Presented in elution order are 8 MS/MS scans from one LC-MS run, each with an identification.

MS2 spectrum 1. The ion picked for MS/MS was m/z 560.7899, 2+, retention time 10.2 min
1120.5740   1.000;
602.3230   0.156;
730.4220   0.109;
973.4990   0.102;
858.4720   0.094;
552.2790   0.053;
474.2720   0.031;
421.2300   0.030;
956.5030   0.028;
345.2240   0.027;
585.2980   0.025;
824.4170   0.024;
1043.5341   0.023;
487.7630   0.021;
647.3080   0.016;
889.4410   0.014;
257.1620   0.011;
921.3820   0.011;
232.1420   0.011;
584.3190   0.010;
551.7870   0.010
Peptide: FDQKQELGR - secure, 99%
Fragment assignments:
- 232.1420: y2
- 345.2240: y3
- 421.2300: y7-NH3 2+
- 474.2720: y4
- 551.7870: precursor-H2O 2+
- 552.2790: precursor-NH3 2+
- 584.3190: y5-H2O
- 585.2980: y5-NH3
- 602.3230: y5
- 647.3080: b5
- 730.4220: y6
- 858.4720: y7
- 889.4410: b7
- 973.4990: y8
- 1120.5740: precursor

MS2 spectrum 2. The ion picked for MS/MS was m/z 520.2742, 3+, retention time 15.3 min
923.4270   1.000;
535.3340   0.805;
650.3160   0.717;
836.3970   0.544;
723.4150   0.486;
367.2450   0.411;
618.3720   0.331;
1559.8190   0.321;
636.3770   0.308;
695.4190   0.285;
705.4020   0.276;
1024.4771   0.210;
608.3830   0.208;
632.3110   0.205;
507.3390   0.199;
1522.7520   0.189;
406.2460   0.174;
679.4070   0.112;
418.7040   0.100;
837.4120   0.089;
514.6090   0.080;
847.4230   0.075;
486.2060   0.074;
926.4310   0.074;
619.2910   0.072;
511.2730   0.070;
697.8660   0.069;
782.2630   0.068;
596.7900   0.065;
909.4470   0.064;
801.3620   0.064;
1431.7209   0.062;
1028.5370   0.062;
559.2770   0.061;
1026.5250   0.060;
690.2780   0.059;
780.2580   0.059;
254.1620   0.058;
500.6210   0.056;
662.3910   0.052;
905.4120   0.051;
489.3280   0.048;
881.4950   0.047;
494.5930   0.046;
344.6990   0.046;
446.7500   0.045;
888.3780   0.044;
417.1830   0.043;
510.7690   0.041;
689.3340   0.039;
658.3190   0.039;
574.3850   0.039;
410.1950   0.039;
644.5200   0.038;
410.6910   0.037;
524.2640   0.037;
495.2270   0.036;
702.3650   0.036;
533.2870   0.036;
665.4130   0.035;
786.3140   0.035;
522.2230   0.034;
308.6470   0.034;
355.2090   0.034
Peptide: RPLPATSWEDMKK - secure, 99%
Fragment assignments:
- 254.1620: b2
- 367.2450: b3
- 406.2460: y3
- 410.1950: y6-NH3 2+
- 418.7040: y6 2+
- 507.3390: a5
- 510.7690: b9-H2O 2+
- 535.3340: b5
- 596.7900: y10 2+
- 608.3830: a6
- 618.3720: b6-H2O
- 632.3110: y5-H2O
- 636.3770: b6
- 650.3160: y5
- 695.4190: a7
- 705.4020: b7-H2O
- 723.4150: b7
- 836.3970: y6
- 905.4120: y7-H2O
- 923.4270: y7
- 1024.4771: y8

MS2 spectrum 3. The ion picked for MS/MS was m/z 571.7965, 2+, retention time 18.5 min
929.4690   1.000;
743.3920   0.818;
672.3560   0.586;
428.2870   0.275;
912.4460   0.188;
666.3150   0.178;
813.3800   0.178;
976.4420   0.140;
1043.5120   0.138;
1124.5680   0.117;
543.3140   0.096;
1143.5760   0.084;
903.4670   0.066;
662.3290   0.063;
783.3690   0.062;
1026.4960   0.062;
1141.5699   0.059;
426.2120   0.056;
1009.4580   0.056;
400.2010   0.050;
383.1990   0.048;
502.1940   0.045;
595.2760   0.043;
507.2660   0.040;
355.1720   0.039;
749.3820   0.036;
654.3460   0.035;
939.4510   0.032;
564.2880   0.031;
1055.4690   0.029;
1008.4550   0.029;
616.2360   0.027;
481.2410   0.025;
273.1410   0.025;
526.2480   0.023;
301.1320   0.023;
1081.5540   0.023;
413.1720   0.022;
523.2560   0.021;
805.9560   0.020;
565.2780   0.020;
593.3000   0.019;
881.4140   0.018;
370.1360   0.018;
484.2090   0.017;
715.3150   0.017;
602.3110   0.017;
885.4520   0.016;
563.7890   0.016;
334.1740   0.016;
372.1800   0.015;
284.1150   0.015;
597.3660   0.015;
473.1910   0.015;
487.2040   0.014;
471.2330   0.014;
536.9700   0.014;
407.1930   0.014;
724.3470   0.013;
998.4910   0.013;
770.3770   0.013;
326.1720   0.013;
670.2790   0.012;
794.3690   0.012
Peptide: VNWAEDPALK - secure, 99%
Fragment assignments:
- 301.1320: internal NW
- 400.2010: b3
- 428.2870: y4
- 471.2330: b4
- 502.1940: internal WAED
- 543.3140: y5
- 654.3460: y6-H2O
- 672.3560: y6
- 715.3150: b6
- 743.3920: y7
- 912.4460: y8-NH3
- 929.4690: y8
- 1026.4960: y9-NH3
- 1043.5120: y9

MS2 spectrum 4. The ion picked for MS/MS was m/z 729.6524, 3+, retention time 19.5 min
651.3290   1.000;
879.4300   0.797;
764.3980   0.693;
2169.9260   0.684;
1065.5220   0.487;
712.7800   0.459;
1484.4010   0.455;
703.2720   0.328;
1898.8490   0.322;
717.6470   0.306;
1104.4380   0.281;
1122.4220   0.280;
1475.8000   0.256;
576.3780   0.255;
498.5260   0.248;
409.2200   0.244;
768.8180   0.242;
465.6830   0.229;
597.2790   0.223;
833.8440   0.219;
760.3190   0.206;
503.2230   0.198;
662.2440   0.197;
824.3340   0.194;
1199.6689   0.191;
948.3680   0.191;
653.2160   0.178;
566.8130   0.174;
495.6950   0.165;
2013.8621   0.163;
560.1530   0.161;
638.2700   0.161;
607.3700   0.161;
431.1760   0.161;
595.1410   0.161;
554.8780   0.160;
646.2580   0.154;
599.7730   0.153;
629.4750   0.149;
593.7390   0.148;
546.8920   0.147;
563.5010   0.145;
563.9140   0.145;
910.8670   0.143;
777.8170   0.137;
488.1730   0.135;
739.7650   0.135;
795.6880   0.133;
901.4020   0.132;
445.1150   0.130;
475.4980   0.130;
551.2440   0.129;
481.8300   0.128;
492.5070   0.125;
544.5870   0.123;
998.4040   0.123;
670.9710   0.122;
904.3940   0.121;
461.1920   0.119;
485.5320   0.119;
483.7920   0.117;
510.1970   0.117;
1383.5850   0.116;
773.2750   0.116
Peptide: YDHSEATGSSSWDIQNSFR - probable, 90%
Fragment assignments:
- 409.2200: y3
- 431.1760: b8 2+
- 465.6830: b9-H2O 2+
- 651.3290: y5
- 703.2720: b6
- 764.3980: y6
- 768.8180: b14 2+
- 824.3340: b15-NH3 2+
- 879.4300: y7
- 948.3680: b9
- 998.4040: b18-NH3 2+
- 1065.5220: y8
- 1104.4380: b11-H2O
- 1122.4220: b11

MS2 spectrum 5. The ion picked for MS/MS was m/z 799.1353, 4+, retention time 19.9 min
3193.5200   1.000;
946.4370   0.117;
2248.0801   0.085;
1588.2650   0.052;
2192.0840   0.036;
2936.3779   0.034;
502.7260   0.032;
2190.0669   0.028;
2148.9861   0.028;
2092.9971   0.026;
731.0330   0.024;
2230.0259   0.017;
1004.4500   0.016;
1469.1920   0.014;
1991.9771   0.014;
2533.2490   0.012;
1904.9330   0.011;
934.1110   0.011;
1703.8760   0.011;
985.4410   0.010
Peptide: EKHGEEFFPTSNSLLHGTHVPSTEEIDR - probable, 90%
Fragment assignments:
- 502.7260: b8 2+
- 946.4370: y8
- 1004.4500: b8
- 1703.8760: y15
- 1904.9330: y17
- 1991.9771: y18
- 2092.9971: y19
- 2148.9861: b19
- 2190.0669: y20
- 2230.0259: b20-H2O
- 2248.0801: b20
- 2533.2490: b23
- 2936.3779: y26
- 3193.5200: precursor

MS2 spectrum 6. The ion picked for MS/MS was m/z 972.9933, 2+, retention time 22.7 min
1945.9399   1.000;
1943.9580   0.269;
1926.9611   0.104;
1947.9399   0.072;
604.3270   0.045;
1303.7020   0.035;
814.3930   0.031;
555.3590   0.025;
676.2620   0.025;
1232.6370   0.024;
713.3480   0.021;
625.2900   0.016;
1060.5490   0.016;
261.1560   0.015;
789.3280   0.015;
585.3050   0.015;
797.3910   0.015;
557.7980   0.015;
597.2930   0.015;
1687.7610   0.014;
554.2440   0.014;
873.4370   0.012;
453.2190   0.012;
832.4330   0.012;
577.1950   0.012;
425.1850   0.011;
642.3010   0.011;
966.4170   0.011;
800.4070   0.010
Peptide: QALEEAATADLDITEINK - probable, 90%
Fragment assignments:
- 261.1560: y2
- 554.2440: b5-NH3
- 604.3270: y5
- 625.2900: b6-NH3
- 642.3010: b6
- 713.3480: b7
- 814.3930: b8
- 832.4330: y7
- 873.4370: y16 2+
- 1060.5490: y9
- 1232.6370: y11

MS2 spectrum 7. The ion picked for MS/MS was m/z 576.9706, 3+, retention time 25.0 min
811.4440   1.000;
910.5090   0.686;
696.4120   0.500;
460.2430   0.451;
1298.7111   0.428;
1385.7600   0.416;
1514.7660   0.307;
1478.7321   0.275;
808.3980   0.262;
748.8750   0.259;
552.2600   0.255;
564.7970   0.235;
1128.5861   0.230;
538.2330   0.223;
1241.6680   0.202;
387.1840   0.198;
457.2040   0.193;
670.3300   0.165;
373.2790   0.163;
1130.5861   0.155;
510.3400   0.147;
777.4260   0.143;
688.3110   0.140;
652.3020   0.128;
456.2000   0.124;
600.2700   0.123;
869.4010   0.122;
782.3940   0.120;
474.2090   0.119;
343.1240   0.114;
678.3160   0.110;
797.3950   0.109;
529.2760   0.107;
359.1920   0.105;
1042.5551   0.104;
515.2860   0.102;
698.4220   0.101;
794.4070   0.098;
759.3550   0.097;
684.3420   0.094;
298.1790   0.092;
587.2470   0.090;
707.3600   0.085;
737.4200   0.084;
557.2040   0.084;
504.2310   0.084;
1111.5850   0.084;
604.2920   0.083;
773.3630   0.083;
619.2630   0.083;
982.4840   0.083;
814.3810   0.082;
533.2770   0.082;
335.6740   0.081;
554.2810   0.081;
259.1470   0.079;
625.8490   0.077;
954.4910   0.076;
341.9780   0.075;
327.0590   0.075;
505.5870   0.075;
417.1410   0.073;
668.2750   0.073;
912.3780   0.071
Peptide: LTESGLSMVDWHLIK - secure, 99%
Fragment assignments:
- 373.2790: y3
- 387.1840: internal ESGL
- 510.3400: y4
- 564.7970: y9 2+
- 670.3300: b7-H2O
- 696.4120: y5
- 748.8750: y13-H2O 2+
- 794.4070: y6-NH3
- 808.3980: y14 2+
- 811.4440: y6
- 910.5090: y7
- 1128.5861: y9
- 1241.6680: y10
- 1298.7111: y11
- 1514.7660: y13

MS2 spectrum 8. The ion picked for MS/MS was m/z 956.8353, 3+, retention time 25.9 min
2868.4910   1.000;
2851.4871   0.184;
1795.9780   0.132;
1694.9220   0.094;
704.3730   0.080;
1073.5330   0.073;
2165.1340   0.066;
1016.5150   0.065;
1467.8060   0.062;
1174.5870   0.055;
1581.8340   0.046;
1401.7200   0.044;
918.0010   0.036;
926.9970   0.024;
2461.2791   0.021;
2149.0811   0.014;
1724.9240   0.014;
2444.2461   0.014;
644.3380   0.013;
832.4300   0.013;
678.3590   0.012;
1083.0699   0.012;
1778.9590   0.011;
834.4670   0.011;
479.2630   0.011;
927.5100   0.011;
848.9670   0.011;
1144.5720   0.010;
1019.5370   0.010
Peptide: IRM[+15.9949]ENILSGNPLLNLTGPSQPQANFK - probable, 90%
Fragment assignments:
- 479.2630: y4
- 644.3380: y12 2+
- 704.3730: y6
- 832.4300: y7
- 918.0010: b17-H2O 2+
- 926.9970: b17 2+
- 1016.5150: y9
- 1073.5330: y10
- 1083.0699: b20 2+
- 1144.5720: b10
- 1174.5870: y11
- 1401.7200: y13
- 1467.8060: b13
- 1581.8340: b14
- 1694.9220: b15
- 1724.9240: y16
- 1778.9590: b16-NH3
- 1795.9780: b16
- 2165.1340: b20
- 2444.2461: b23-NH3
- 2461.2791: b23
- 2868.4910: precursor

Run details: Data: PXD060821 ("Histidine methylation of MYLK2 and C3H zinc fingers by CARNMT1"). Species in the dataset: Caenorhabditis elegans and Homo sapiens. The sample: strain: Flp-In T-REx 293 (HEK293-derived). The proteins had been digested by trypsin. MS used: timsTOF Pro.